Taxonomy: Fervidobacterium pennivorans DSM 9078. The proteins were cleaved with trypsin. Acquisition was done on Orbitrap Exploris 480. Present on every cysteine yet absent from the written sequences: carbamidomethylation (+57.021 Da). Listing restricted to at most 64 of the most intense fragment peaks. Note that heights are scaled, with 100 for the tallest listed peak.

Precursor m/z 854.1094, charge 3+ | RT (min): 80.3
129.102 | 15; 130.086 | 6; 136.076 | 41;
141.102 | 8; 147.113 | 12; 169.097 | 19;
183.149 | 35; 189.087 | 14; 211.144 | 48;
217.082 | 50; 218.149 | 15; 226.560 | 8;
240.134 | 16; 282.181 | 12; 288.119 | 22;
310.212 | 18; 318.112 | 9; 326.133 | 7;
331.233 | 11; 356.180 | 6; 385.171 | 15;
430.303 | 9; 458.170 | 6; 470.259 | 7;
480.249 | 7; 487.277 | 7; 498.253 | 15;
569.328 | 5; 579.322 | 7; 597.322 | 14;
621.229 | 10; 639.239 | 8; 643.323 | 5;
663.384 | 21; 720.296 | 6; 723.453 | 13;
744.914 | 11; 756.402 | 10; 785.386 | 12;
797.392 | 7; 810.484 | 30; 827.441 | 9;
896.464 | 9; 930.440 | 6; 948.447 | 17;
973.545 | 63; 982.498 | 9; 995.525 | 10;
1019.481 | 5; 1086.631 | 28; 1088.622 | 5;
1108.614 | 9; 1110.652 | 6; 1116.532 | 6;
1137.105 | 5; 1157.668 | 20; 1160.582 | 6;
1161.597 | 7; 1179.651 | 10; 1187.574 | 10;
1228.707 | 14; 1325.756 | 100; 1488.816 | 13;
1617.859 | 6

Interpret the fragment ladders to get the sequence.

Precursor m/z 854.1094, charge 3+, neutral mass 2559.306 Da.

y ions: C-terminus first, starting mass water plus a proton (19.018):
y1 147.113: +128.095 = K
y2 218.149: +71.036 = A
y3 331.233: +113.084 = L/I
y4 430.303: +99.070 = V
y? 723.453: +293.150 = a gap that could be H + R
y? 810.484: +87.031 = S
y? 973.545: +163.061 = Y
y? 1086.631: +113.086 = L/I
y? 1157.668: +71.037 = A
y? 1228.707: +71.039 = A
y? 1325.756: +97.049 = P
y? 1488.816: +163.060 = Y
y? 1617.859: +129.043 = E
What remains between the final y ion and the whole peptide (MH+)? 942.45 = a gap of unknown composition

The b ladder begins at 1.007 (a proton) and is read from the N-terminus:
b2 217.082: +216.075 = a gap that could be D + T, or E + S
b3 288.119: +71.037 = A
b4 385.171: +97.052 = P
b5 498.253: +113.082 = L/I
b6 597.322: +99.069 = V

Across the two ladders, b 597.322 to the complement of y 1617.859: 346.14 = a gap of unknown composition

These steps get as far as [gap 216.075]APLV[gap 346.14]EYPAALYS[gap 293.150]VLAK, leaving the gaps open. Any L could be I.

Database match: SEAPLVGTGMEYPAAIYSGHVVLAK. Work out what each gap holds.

Gap 216.075 -> SE (216.075)
Gap 346.14 -> GTGM (346.131)
Gap 293.150 -> GHV (293.149)
Whole peptide: calculated 2559.304 Da, measured 2559.306.

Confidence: secure, 99%
Peak annotations:
y13: 1325.76
y9: 973.55
b2: 217.08
internal-PL: 211.14
immonium Y: 136.08
internal-PL-CO: 183.15
y8: 810.48
y10: 1086.63
b3: 288.12
y13^2: 663.38
y11: 1157.67
internal-AP: 169.10
internal-PLV: 310.21
internal-PAA: 240.13
b5: 498.25
y1-H2O: 129.10
y2: 218.15
b4: 385.17
a2: 189.09
b6: 597.32
y12: 1228.71
y7: 723.45
y14: 1488.82
y1: 147.11
internal-APL: 282.18
y14^2: 744.91
y3: 331.23
y4: 430.30
internal-GME: 318.11
y19^2: 982.50
internal-AP-CO: 141.10
a5: 470.26
y9^2: 487.28
b5-H2O: 480.25
y1-NH3: 130.09
y15: 1617.86
a6: 569.33
y22^2: 1137.11